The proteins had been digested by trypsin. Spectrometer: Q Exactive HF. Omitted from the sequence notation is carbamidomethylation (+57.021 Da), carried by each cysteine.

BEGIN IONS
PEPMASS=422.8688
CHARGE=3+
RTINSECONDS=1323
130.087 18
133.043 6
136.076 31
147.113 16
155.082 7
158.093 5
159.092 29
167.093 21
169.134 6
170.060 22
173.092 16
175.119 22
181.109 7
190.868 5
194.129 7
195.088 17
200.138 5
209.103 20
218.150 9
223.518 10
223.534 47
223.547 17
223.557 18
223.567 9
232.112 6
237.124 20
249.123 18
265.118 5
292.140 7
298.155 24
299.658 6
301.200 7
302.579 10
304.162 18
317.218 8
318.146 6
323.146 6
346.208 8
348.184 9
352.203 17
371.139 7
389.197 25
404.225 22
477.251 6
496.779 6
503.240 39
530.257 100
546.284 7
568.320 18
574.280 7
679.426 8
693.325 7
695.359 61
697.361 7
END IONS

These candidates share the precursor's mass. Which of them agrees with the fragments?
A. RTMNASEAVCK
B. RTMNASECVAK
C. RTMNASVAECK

The peptide is RTMNASECVAK (B).

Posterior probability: 0.99
Interpreted peaks:
130.087  y1-17
133.043  immonium C(cam)
147.113  y1
200.138  y2-18
218.150  y2
317.218  y3
389.197  b3
477.251  y4
503.240  b4
546.284  a5
574.280  b5
693.325  y6